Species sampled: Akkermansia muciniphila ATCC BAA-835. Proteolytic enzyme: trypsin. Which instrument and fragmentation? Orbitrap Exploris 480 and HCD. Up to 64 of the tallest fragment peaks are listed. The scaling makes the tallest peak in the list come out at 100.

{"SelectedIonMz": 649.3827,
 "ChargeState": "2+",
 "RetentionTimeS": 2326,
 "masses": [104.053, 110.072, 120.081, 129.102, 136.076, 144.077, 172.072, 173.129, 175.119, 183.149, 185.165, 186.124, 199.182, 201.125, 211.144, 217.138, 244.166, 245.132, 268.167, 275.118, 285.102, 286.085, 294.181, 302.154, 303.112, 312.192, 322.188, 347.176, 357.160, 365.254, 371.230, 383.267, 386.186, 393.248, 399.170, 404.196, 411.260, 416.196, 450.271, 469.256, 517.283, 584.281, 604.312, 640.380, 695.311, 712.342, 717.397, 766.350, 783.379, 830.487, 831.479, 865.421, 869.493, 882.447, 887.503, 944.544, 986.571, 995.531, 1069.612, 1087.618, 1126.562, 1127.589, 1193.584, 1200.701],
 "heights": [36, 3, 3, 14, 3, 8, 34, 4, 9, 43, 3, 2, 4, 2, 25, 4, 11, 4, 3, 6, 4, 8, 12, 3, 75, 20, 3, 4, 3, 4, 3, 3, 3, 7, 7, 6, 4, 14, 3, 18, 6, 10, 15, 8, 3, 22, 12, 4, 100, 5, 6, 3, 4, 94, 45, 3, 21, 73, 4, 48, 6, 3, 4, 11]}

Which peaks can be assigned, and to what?
y2 244.166; y3 347.176; y4 404.196; y5 517.283; y6 604.312; y7 717.397; y8 830.487; y9 887.503; y10 986.571; y11 1087.618; y12 1200.701; b2 211.144; b3 312.192; b4 411.260; y1-H2O 129.102; y4-H2O 386.186; y9-H2O 869.493; y11-H2O 1069.612; b3-H2O 294.181; b4-H2O 393.248; b5-H2O 450.271; a2 183.149; a4 383.267; p-H2O++ 640.380; LTVG internal 371.230

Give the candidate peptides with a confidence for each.
PLTVGLISLGCPK, probability 99%
Another precursor seems to contribute: NGMLVAQDFFR/2 at m/z 649.33, with b2 172.072; y1 175.119; b3 303.112; y2 322.188; b4 416.196; y3 469.256; y4 584.281; y5 712.342; y6 783.379; y7 882.447; y8 995.531